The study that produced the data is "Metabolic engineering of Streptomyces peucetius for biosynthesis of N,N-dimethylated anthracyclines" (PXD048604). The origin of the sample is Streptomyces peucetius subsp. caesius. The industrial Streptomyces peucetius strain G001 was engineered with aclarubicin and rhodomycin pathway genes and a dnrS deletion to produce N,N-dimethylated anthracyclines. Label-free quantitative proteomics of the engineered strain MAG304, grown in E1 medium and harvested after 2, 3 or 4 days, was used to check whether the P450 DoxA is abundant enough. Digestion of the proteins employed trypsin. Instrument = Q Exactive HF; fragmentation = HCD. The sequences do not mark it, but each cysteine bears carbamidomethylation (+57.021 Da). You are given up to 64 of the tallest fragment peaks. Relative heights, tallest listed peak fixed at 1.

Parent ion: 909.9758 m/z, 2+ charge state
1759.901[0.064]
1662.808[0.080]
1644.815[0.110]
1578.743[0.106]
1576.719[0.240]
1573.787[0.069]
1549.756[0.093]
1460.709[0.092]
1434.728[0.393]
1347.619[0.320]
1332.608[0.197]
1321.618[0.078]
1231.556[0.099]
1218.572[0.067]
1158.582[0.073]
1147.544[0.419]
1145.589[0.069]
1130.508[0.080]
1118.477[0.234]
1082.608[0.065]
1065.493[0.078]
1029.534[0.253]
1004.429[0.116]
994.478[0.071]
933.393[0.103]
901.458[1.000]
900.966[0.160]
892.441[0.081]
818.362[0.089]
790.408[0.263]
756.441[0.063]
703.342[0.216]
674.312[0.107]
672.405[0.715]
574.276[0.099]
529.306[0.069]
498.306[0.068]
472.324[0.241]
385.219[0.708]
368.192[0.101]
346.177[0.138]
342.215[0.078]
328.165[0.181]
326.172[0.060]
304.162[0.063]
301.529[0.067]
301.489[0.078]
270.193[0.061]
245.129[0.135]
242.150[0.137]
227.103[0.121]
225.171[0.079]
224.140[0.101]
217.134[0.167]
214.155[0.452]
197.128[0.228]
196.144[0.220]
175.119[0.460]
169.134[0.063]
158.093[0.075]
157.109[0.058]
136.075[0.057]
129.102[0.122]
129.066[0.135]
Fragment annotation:
| m/z | ion |
|---|---|
| 175.119 | y1 +R |
| 472.324 | y4 +LLA |
| 672.405 | y6 +AE |
| 901.458 | y8 +ND |
| 1029.534 | y10 +GA |
| 1158.582 | y11 +E |
| 1321.618 | y12 +Y |
| 1434.728 | y13 +L |
| 1549.756 | y14 +D |
| 1662.808 | y15 +I |
| 270.193 | b2 +RI |
| 385.219 | b3 +D |
| 498.306 | b4 +L |
| 790.408 | b6 +YE |
| 1147.544 | b10 |
| 574.276 | b10++ |
| 1218.572 | b11 +A |
| 1347.619 | b12 +E |
| 674.312 | b12++ |
| 1460.709 | b13 +L |
| 1573.787 | b14 +L |
| 1644.815 | b15 +A |
| 157.109 | y1-H2O |
| 158.093 | y1-NH3 |
| 342.215 | y3-NH3 |
| 368.192 | b3-NH3 |
| 1130.508 | b10-NH3 |
| 900.966 | p-H2O++ |
| 129.066 | int GA |
| 136.075 | imm(Y) |
Best match: RIDLYEGANDAELLAR
Assignment confidence: 0.99
Chemical formula: C78H127N23O27
Cleavages seen: 13 of 15
Residues whose order the peaks leave open: G7-A8, N9-D10
Further peaks fit a co-eluting peptide: QIPFTINADDGVNEER, charge 2, m/z 909.44; its peaks: b2 242.150, y2 304.162, y6 703.342, y7 818.362, y8 933.393, y9 1004.429, y10 1118.477, y11 1231.556, y12 1332.608, y14 1576.719